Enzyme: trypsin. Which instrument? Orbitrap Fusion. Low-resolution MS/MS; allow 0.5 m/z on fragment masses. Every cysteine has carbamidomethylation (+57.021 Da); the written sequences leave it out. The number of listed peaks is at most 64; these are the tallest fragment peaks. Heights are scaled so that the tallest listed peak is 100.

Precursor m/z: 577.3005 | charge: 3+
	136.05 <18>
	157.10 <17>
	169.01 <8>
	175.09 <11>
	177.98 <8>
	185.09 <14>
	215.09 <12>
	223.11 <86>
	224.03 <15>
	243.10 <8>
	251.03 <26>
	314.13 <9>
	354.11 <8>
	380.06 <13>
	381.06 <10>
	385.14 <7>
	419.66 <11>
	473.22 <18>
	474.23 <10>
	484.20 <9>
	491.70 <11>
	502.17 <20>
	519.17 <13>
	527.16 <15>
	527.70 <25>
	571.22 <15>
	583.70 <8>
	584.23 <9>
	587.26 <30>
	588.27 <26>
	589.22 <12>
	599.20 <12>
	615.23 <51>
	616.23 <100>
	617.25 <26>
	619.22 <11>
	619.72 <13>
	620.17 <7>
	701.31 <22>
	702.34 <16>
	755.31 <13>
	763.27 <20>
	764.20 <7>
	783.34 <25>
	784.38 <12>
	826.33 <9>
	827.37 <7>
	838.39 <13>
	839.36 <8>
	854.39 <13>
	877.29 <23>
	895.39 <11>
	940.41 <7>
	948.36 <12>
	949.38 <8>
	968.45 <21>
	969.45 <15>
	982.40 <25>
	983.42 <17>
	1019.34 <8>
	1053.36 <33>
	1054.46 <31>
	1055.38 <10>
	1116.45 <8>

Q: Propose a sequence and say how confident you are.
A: SYEIAIASGHLDQLGR
ID confidence: almost certain

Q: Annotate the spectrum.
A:
* 175.09 = y(1)
* 473.22 = y(4)
* 588.27 = y(5)
* 701.31 = y(6)
* 838.39 = y(7)
* 419.66 = y(7)^2
* 895.39 = y(8)
* 982.40 = y(9)
* 491.70 = y(9)^2
* 1053.36 = y(10)
* 527.70 = y(10)^2
* 584.23 = y(11)^2
* 619.22 = y(12)^2
* 251.03 = b(2)
* 380.06 = b(3)
* 215.09 = y(2)-NH3
* 223.11 = a(2)
* 136.05 = imm(Y)
* 589.22 = y(5) M+1
* 839.36 = y(7) M+1
* 983.42 = y(9) M+1

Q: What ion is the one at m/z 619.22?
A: Assignment for m/z 619.22: y(12)^2, i.e. the last 12 residues (AIASGHLDQLGR), charge 2+.

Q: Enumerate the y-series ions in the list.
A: y1, y4, y5, y6, y7, y8, y9, y10, y11 and y12.

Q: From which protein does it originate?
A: 3-dehydroquinate synthase (aroB, Q10V03), residues 12 to 27.